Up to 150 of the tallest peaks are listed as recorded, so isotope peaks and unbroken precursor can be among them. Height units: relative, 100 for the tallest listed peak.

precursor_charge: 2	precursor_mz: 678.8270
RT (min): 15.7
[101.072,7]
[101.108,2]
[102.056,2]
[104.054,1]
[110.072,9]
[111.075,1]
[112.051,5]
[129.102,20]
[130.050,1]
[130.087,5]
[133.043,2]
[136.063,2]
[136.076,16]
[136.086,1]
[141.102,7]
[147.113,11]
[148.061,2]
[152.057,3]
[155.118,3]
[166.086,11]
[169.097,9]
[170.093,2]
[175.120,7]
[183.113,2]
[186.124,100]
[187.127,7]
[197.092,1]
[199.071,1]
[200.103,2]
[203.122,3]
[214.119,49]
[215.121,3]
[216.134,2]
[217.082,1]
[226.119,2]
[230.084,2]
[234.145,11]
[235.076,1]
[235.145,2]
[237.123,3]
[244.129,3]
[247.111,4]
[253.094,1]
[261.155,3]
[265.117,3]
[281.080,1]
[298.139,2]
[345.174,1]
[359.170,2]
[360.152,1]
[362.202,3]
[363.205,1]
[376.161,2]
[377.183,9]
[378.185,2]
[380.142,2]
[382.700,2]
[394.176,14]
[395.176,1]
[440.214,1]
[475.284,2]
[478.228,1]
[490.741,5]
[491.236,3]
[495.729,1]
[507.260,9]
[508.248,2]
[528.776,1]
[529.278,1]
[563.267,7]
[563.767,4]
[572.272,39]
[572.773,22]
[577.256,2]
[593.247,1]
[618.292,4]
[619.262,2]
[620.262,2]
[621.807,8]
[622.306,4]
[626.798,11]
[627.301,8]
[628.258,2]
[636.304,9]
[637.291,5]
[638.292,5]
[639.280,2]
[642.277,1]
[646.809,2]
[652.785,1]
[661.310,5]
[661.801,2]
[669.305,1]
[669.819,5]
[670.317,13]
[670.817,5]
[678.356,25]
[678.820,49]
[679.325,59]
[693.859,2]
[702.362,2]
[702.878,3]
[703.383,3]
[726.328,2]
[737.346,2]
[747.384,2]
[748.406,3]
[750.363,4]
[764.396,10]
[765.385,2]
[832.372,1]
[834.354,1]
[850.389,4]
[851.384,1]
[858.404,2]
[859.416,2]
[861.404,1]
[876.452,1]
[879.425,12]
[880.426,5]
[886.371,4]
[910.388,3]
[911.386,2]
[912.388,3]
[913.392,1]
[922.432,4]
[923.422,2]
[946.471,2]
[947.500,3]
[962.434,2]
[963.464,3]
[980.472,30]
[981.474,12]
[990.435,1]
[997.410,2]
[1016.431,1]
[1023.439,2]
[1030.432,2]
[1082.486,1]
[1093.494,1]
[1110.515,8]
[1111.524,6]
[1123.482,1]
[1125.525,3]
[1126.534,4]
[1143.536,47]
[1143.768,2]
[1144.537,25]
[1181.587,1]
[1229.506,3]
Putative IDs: {"NVYTDKEIC(cam)SK": "99%"}
Molecular formula: C57H93N15O21S
Monoisotopic mass: 1355.6391 Da
Matched intensity: 71%
Bonds covered: 10 of 10
Organism: Photorhabdus laumondii
Measured neutral mass: 1355.639 Da
Ion assignments:
101.108,imm K
102.056,imm E
129.102,y1-H2O
130.087,y1-NH3
133.043,imm C(cam)
136.076,imm Y
147.113,y1
186.124,a2
187.127,a2 M+1
197.092,b2-NH3
199.071,internal-TD-H2O
214.119,b2
215.121,b2 M+1
216.134,y2-H2O
217.082,internal-TD
234.145,y2
235.145,y2 M+1
237.123,internal-YT-CO
244.129,internal-DK
265.117,internal-YT
345.174,internal-TDK
359.170,b3-H2O
360.152,b3-NH3
376.161,y3-H2O
377.183,b3
378.185,b3 M+1
380.142,internal-YTD
382.700,y6(2+)
394.176,y3
395.176,y3 M+1
440.214,y7(2+)
478.228,b4
490.741,y8(2+)
491.236,y8(2+) M+1
507.260,y4
508.248,internal-YTDK
563.267,y9-H2O(2+)
563.767,y9-H2O(2+) M+1
572.272,y9(2+)
572.773,y9(2+) M+1
618.292,y5-H2O
621.807,y10(2+)
622.306,y10(2+) M+1
636.304,y5
669.819,prec-H2O(2+)
670.317,prec-NH3(2+)
670.817,prec-NH3(2+) M+1
678.820,prec(2+)
679.325,prec(2+) M+1
764.396,y6
850.389,b7
851.384,b7 M+1
879.425,y7
880.426,y7 M+1
980.472,y8
981.474,y8 M+1
1125.525,y9-H2O
1126.534,y9-H2O M+1
1143.536,y9
1144.537,y9 M+1
Likely interfering peptide: VM(ox)STGQVYNADR [z=2] - y1 175.120, b2 247.111, b6 620.262, y5 638.292, y8 922.432, y10 1110.515

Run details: Source species: Photorhabdus laumondii. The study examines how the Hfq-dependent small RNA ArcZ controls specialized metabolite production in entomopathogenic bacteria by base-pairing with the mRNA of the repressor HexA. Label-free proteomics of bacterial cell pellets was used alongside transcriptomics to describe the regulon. Protein digestion was performed with trypsin. Instrument used: Q Exactive.